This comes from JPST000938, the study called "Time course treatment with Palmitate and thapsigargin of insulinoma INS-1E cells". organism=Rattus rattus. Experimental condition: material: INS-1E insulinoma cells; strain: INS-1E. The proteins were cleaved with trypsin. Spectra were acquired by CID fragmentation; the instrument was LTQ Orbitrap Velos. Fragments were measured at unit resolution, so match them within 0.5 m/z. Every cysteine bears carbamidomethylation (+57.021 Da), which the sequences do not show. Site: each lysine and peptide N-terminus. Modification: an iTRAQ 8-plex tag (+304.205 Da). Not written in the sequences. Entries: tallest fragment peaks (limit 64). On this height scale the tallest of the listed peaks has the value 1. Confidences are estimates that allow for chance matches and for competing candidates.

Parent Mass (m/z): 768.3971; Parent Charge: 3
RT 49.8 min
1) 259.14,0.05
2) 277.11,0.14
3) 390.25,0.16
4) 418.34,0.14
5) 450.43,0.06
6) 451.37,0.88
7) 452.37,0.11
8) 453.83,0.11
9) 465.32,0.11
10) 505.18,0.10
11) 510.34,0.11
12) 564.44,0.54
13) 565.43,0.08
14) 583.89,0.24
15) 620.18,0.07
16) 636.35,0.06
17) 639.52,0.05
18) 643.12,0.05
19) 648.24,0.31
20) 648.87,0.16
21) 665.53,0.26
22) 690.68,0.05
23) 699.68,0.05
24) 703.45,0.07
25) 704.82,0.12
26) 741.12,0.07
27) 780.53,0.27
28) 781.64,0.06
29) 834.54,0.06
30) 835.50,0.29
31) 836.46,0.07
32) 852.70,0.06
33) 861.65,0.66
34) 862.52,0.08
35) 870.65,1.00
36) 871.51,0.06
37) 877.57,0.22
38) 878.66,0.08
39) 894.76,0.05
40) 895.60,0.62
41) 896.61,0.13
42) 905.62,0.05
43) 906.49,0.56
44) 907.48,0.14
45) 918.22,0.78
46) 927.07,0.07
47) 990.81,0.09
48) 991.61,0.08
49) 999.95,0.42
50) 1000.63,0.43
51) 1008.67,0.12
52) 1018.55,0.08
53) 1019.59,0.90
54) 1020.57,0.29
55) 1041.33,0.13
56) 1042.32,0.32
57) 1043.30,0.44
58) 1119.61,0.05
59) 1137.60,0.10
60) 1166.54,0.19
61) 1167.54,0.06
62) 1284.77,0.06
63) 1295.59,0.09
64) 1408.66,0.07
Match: CGNQAAIM(ox)ELDDTLK
Match confidence: 0.99
Also possible: n/a
Calculated mass: 2302.1758 Da
Bond coverage: 12 of 14
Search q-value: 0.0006
Measured neutral mass: 2302.169 Da
Order taken from the database: G2-N3, Q4-A5
Marked peaks: 418.34 b5++; 451.37 y1+; 452.37 y1+ 13C; 453.83 b6++; 465.32 b1+; 510.34 b7++; 564.44 y2+; 565.43 y2+ 13C; 583.89 b8++; 636.35 b3+; 639.52 b9-H2O++; 643.12 y8++; 648.24 b9++; 665.53 y3+; 699.68 y9++; 704.82 b10++; 780.53 y4+; 781.64 y4+ 13C; 834.54 y12++; 835.50 b5+; 836.46 b5+ 13C; 861.65 b13-H2O++; 870.65 b13++; 877.57 y5-H2O+; 878.66 y5-H2O+ 13C; 895.60 y5+; 896.61 y5+ 13C; 906.49 b6+; 907.48 b6+ 13C; 918.22 b14-H2O++; 927.07 b14++; 1008.67 y6+; 1019.59 b7+; 1020.57 b7+ 13C; 1119.61 y7-H2O+; 1137.60 y7+; 1166.54 b8+; 1167.54 b8+ 13C; 1284.77 y8+; 1295.59 b9+; 1408.66 b10+